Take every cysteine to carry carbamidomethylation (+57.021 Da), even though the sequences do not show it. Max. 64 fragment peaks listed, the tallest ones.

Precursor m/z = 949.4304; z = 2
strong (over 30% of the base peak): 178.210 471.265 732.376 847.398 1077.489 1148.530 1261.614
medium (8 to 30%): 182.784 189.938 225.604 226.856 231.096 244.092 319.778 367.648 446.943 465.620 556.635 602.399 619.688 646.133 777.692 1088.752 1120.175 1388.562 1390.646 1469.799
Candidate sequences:
1. DAGYTELAETDAW[+3.9949]PAAGR 0.40
Peak annotations:
231.096 int(TE)
244.092 b3
471.265 y5
732.376 y7
847.398 y8
1077.489 y10
1148.530 y11
1261.614 y12
1390.646 y13

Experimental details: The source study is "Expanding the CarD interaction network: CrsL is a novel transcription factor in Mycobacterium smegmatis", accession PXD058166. The sample comes from Mycolicibacterium smegmatis. The sample: material: cells; genotype: ApeB-FLAG; treatment: anhydrotetracycline induction; dose: 10 ng/mL anhydrotetracycline; time: exponential phase (6 h); medium: Middlebrook 7H9 with 0.2% glycerol and 0.05% Tween 80; extract: anti-FLAG immunoprecipitation eluate. The proteins had been digested by trypsin. The mass spectrometer used was Orbitrap Fusion Lumos, with HCD as the fragmentation method.